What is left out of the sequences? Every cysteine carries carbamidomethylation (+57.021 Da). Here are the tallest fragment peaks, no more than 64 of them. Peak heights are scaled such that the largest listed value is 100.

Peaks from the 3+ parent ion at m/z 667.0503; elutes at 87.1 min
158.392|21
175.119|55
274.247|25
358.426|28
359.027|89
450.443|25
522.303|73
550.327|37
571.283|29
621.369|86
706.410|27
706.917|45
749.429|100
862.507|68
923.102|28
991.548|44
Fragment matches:
y1: 175.119
y4: 522.303
y5: 621.369
y6: 749.429
y7: 862.507
y8: 991.548
y12^2+: 706.410
b6-17: 571.283
y12^2+ M+1: 706.917
Match: VAFGNVPPLLEIQVSFLR (prob. 90%)
Error: -0.6 ppm
Cleavages seen: 7 of 17
Protein: FAD/NAD(P)-binding domain-containing protein (ASPBRDRAFT_136090, A0A1L9U6X5)
Residues: 431-448
Taxon: Aspergillus brasiliensis
Precursor neutral mass: 1998.129 Da

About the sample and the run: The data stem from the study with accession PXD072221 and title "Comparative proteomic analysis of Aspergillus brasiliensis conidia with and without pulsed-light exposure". The sample was taken from Aspergillus brasiliensis CBS 101740. Proteins briefly migrated in SDS-PAGE, excised as a single band, cysteines alkylated, trypsin digested; label-free LC-MS/MS on a Q Exactive HF. Digestion was done with trypsin. The mass spectrometer was Q Exactive HF.